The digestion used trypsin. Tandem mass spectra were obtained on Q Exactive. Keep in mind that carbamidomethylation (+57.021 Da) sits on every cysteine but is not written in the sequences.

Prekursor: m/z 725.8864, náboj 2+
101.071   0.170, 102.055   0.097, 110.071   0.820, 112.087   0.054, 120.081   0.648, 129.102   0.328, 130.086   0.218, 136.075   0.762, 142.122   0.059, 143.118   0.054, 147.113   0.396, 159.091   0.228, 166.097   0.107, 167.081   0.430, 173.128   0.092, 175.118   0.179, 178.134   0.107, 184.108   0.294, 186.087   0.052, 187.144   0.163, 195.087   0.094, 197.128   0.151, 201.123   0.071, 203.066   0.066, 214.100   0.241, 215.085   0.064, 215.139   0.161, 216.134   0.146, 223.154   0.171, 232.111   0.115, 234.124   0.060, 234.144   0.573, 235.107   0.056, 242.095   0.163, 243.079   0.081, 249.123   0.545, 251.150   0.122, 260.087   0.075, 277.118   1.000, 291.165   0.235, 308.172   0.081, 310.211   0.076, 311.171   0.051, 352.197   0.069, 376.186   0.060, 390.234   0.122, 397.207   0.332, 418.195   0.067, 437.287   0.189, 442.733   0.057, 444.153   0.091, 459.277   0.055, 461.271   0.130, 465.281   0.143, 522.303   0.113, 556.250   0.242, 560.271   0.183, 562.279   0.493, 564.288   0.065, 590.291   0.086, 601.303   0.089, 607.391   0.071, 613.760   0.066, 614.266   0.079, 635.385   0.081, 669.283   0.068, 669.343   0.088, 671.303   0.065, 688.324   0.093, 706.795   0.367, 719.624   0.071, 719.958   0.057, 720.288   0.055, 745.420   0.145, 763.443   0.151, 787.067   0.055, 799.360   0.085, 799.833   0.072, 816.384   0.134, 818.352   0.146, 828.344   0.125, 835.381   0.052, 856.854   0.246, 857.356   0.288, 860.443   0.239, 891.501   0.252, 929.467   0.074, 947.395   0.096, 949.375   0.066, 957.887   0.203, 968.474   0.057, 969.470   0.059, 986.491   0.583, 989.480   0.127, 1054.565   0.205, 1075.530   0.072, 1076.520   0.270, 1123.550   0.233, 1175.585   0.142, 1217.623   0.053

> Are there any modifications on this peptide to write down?
No reportable modification.

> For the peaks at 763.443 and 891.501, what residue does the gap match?
Taking the difference yields 128.058, in agreement with glutamine (Q), residue mass 128.059.

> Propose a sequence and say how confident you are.
LTLHGLQQYYSK (confident, 99%)

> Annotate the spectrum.
101.071 -> immonium Q | 110.071 -> immonium H | 129.102 -> y1-H2O | 130.086 -> y1-NH3 | 136.075 -> immonium Y | 147.113 -> y1 | 187.144 -> a2 | 197.128 -> b2-H2O | 215.139 -> b2 | 216.134 -> y2-H2O | 234.144 -> y2 | 308.172 -> int LHG | 310.211 -> b3-H2O | 352.197 -> int TLH | 397.207 -> y3 | 437.287 -> a4 | 465.281 -> b4 | 522.303 -> b5 | 560.271 -> y4 | 562.279 -> y9^2 | 607.391 -> a6 | 635.385 -> b6 | 669.343 -> y11^2 | 671.303 -> y5-NH3 | 688.324 -> y5 | 763.443 -> b7 | 799.360 -> y6-NH3 | 816.384 -> y6 | 891.501 -> b8 | 929.467 -> y7 | 968.474 -> y8-H2O | 969.470 -> y8-NH3 | 986.491 -> y8 | 1054.565 -> b9 | 1123.550 -> y9 | 1217.623 -> b10

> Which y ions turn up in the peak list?
y1, y2, y3, y4, y5, y6, y7, y8, y9 and y11.

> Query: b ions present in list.
b2, b4, b5, b6, b7, b8, b9 and b10.

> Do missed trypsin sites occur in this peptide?
No missed sites.